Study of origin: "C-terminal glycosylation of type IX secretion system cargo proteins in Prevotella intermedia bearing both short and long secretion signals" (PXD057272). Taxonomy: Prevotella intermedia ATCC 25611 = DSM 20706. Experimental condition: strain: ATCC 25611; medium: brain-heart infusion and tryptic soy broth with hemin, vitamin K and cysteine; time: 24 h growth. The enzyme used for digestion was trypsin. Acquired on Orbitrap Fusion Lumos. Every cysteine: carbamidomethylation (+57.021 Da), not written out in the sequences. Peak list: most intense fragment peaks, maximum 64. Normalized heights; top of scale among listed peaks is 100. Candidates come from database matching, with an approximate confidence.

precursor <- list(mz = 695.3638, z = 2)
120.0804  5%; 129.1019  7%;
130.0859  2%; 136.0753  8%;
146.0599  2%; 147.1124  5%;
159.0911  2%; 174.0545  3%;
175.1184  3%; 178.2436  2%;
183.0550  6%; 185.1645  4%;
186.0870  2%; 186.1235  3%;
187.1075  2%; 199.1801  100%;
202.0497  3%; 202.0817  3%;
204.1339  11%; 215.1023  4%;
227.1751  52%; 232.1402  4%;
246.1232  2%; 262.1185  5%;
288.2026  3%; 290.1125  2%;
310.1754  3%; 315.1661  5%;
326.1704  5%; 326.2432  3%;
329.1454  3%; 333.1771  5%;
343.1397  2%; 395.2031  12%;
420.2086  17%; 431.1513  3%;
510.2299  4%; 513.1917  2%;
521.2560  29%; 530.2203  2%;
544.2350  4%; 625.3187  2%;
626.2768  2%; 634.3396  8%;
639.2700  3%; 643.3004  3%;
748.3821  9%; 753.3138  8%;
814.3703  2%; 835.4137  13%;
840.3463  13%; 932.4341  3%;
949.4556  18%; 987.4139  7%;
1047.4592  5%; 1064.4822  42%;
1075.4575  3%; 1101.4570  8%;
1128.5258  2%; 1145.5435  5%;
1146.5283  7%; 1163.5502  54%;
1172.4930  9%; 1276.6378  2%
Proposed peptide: LIVDNSNITSEGK
Certainty: confident, 99%
Modified residues: none; Elemental formula: C58H100N16O23; Precursor mass error: -1.2 ppm; Intensity explained: 74%; Bonds covered: 12 of 12
What each peak is: 147.1124 = y1 | 204.1339 = y2 | 333.1771 = y3 | 420.2086 = y4 | 521.2560 = y5 | 634.3396 = y6 | 748.3821 = y7 | 835.4137 = y8 | 949.4556 = y9 | 1064.4822 = y10 | 1163.5502 = y11 | 1276.6378 = y12 | 227.1751 = b2 | 326.2432 = b3 | 129.1019 = y1-H2O | 130.0859 = y1-NH3 | 186.1235 = y2-H2O | 187.1075 = y2-NH3 | 315.1661 = y3-H2O | 932.4341 = y9-NH3 | 1047.4592 = y10-NH3 | 1145.5435 = y11-H2O | 1146.5283 = y11-NH3 | 625.3187 = b6-NH3 | 199.1801 = a2 | 202.0817 = internal NS | 215.1023 = internal VD | 329.1454 = internal VDN | 431.1513 = internal DNSN